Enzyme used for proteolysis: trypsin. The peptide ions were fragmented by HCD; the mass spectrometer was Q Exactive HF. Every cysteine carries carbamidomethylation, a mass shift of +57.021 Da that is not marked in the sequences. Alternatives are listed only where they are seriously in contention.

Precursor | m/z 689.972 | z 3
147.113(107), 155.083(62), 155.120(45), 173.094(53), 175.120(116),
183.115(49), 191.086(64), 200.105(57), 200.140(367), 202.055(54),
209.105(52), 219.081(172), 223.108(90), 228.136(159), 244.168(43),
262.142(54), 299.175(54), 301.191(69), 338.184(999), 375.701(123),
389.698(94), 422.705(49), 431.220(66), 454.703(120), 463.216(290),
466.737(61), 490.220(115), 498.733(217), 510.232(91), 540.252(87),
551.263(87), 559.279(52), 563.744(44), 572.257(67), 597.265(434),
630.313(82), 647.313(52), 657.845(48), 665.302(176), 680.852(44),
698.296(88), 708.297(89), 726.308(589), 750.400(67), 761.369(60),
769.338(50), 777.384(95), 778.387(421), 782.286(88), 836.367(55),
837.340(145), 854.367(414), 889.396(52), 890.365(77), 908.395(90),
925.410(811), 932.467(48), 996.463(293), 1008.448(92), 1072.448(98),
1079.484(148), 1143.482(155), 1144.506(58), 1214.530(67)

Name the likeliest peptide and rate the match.
NIAHDNLM(ox)AM(ox)AQESGDYR
ID confidence: 0.99

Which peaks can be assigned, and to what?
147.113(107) [none], 155.083(62) [none], 155.120(45) [none], 173.094(53) [none], 175.120(116) [y1+],
183.115(49) [none], 191.086(64) [internal-M(ox)A-CO], 200.105(57) [internal-AQ], 200.140(367) [a2+], 202.055(54) [none],
209.105(52) [internal-AH], 219.081(172) [internal-M(ox)A], 223.108(90) [none], 228.136(159) [b2+], 244.168(43) [none],
262.142(54) [none], 299.175(54) [b3+], 301.191(69) [none], 338.184(999) [y2+], 375.701(123) [none],
389.698(94) [b7++], 422.705(49) [none], 431.220(66) [none], 454.703(120) [b8-NH3++], 463.216(290) [b8++],
466.737(61) [none], 490.220(115) [b9-NH3++], 498.733(217) [b9++], 510.232(91) [y4+], 540.252(87) [none],
551.263(87) [b5+], 559.279(52) [none], 563.744(44) [b10-NH3++], 572.257(67) [b10++], 597.265(434) [y5+],
630.313(82) [none], 647.313(52) [none], 657.845(48) [none], 665.302(176) [b6+], 680.852(44) [none],
698.296(88) [none], 708.297(89) [y6-H2O+], 726.308(589) [y6+], 750.400(67) [none], 761.369(60) [b7-NH3+],
769.338(50) [none], 777.384(95) [none], 778.387(421) [b7+], 782.286(88) [none], 836.367(55) [none],
837.340(145) [y7-NH3+], 854.367(414) [y7+], 889.396(52) [none], 890.365(77) [none], 908.395(90) [b8-NH3+],
925.410(811) [none], 932.467(48) [b9-CH4SO+], 996.463(293) [b9+], 1008.448(92) [y9-CH4SO+], 1072.448(98) [y9+],
1079.484(148) [y10-CH4SO+], 1143.482(155) [none], 1144.506(58) [none], 1214.530(67) [b11+]

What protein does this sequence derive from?
C4a anaphylatoxin (LOC100059239, A0A9L0R7H5), residues 1211 to 1228.